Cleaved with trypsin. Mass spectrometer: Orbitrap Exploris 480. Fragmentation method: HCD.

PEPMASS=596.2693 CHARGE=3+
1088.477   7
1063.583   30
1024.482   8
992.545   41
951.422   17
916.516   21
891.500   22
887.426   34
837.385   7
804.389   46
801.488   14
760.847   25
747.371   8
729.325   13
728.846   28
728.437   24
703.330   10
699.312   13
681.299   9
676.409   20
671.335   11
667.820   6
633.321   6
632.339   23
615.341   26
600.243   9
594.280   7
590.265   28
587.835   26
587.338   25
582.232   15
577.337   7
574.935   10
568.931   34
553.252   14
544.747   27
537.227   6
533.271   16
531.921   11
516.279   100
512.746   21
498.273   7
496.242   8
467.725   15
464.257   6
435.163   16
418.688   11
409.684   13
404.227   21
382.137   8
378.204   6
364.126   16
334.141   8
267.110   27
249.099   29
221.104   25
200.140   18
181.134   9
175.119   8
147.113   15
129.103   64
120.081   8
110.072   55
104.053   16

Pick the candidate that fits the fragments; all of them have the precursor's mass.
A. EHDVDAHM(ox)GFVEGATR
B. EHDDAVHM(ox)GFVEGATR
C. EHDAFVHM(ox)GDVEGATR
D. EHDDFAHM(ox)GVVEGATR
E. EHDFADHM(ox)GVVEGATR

C (EHDAFVHM(ox)GDVEGATR). Totals of matched b and y ions: 9 for A, 9 for B, 18 for C, 8 for D and 10 for E.

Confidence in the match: 99%
Peaks accounted for: {"immonium H": 110.072, "y8": 804.389, "y9-64": 887.426, "b2-18": 249.099, "precursor-18^3": 590.265, "y14-64^2": 728.846, "b2": 267.110, "y10^2": 544.747, "y14^2": 760.847, "y6": 632.339, "y4": 404.227, "y10-64^2": 512.746, "y9": 951.422, "immonium M": 104.053, "b3-18": 364.126, "y5": 533.271, "b4-18": 435.163, "b5-18": 582.232, "y15^3": 553.252, "b6": 699.312, "b7-18^2": 409.684, "b7^2": 418.688, "y13-64^2": 671.335, "y13^2": 703.330, "precursor-64^3": 574.935, "b5": 600.243, "b6-18": 681.299, "y1": 175.119, "y10-64": 1024.482, "immonium F": 120.081, "y7": 747.371, "int DAF": 334.141, "b3": 382.137, "y11^2": 594.280, "y10": 1088.477, "y12^2": 667.820}
Probably co-isolated: KATYLVPGGGTK, 2+, precursor 596.34. Ions: y1 147.113, b2 200.140, y6 516.279, b5 577.337, b6 676.409, y8 728.437, y9 891.500, y10 992.545, y11 1063.583